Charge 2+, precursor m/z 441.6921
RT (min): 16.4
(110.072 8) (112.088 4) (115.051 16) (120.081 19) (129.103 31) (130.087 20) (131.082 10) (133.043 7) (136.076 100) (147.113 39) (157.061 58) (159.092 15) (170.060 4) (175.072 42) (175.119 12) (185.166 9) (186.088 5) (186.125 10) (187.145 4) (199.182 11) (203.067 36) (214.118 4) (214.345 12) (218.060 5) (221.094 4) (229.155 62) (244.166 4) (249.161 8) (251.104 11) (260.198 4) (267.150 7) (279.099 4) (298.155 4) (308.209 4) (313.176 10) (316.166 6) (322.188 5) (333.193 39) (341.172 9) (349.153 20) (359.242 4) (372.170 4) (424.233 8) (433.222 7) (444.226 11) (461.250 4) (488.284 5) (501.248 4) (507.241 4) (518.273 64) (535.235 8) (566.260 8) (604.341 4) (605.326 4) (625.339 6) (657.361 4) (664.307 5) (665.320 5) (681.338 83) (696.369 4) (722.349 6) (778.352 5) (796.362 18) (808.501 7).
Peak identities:
- 120.081: immonium F
- 175.119: y1
- 566.260: y4
- 433.222: y3-H2O
- 133.043: a1
- 722.349: y6
- 218.060: b2
- 322.188: y2
- 665.320: y5
- 112.088: immonium R-NH3
Best match: C[+57.0215]GVDEFR 0.90
Monoisotopic mass: 881.3702 Da
Mass error: -0.6 ppm
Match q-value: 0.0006
Measured neutral mass: 881.370 Da

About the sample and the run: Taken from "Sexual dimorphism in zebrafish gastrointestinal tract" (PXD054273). Species: Danio rerio. Recorded for this sample: material: gastrointestinal tract. The proteins underwent trypsin digestion. For these measurements the instrument was Q Exactive HF and fragmentation was done by HCD.